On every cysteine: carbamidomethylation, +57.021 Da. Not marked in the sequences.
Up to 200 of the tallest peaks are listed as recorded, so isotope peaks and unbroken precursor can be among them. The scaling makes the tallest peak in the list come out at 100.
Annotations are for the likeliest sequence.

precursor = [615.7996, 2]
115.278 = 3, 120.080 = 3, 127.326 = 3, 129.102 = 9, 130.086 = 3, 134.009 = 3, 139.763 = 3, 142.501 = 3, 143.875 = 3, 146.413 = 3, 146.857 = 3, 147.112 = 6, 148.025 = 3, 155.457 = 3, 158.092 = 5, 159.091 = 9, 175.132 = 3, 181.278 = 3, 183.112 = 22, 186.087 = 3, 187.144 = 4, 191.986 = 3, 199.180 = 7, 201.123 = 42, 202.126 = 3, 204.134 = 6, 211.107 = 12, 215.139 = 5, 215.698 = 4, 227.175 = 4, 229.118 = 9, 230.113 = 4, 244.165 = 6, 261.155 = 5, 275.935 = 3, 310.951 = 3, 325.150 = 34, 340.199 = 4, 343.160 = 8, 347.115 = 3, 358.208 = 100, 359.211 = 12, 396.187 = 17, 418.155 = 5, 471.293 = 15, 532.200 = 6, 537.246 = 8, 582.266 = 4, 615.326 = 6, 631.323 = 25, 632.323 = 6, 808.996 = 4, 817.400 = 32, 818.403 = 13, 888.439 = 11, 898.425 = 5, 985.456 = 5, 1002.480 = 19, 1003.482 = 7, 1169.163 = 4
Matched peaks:
ion	m/z
y1 +K	147.112
y2 +G	204.134
y3 +G	261.155
y4 +P	358.208
y5 +L	471.293
y6 +C	631.323
y7 +W	817.400
y8 +A	888.439
y9 +N	1002.480
b2 +EV	229.118
b3 +N	343.160
y1-H2O	129.102
y1-NH3	130.086
y4-H2O	340.199
y9-NH3	985.456
b2-H2O	211.107
b3-H2O	325.150
b4-H2O	396.187
b5-H2O	582.266
a2	201.123
int NA-CO	158.092
int NA	186.087
int WC	347.115
int AWC	418.155
int NAWC	532.200
W immonium	159.091
a2 iso1	202.126
y4 iso1	359.211
y6 iso1	632.323
y7 iso1	818.403
y9 iso1	1003.482
ID: EVNAWCLPGGK
Assignment confidence: secure, 99%
Runners-up: none in contention
PTMs: only the fixed ones | Molecular formula: C54H83N15O16S | Error: -1.3 ppm | Cleavages seen: 9 of 10 | Source protein: Hypothetical lipoprotein, peptidase family M48, Ste24p (Fjoh_2747, A5FGA1) | Protein positions: 101-111 | Measured neutral mass: 1229.585 Da | Order not fixed by the main ion series: E1-V2

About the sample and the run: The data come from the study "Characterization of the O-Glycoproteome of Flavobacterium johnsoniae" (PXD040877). Sampled organism(s): Flavobacterium johnsoniae UW101. Sample details: strain: UW101; extract: SDS-PAGE gel bands, trypsin digest. Enzyme used for proteolysis: trypsin. Instrument of acquisition: Orbitrap Fusion Lumos.